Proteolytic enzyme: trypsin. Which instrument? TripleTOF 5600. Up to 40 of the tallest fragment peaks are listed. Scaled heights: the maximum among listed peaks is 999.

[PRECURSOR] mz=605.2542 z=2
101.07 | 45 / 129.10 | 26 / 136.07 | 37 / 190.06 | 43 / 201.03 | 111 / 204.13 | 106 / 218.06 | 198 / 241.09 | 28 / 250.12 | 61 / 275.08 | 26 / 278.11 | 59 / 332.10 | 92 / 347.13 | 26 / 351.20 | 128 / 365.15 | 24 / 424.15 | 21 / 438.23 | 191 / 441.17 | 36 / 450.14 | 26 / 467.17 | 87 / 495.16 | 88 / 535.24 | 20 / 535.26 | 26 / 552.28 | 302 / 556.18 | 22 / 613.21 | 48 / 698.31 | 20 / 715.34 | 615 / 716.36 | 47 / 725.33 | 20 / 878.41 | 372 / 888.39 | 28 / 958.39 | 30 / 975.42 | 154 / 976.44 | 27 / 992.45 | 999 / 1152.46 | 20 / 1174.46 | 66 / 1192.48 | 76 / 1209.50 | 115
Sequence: GC[Carbamidomethyl]NYYNSFGK
Estimated confidence: firm
Elemental formula: C53H72N14O17S
Monoisotopic mass: 1208.4921 Da
Share of listed intensity explained: 86%
Bond coverage: 7 of 9
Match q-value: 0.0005
Measured neutral mass: 1208.494 Da
Stretches of unproven order: G1-C2, G9-K10
Fragment ions:
204.13,y2
351.20,y3
438.23,y4
552.28,y5
715.34,y6
878.41,y7
992.45,y8
218.06,b2
332.10,b3
495.16,b4
129.10,y1-H2O
535.24,y5-NH3
698.31,y6-NH3
975.42,y8-NH3
190.06,a2
467.17,a4
1209.50,precursor
250.12,int NY-CO
275.08,int C[Carbamidomethyl]N
278.11,int NY
347.13,int YNS-H2O
365.15,int YNS
441.17,int NYY
136.07,imm(Y)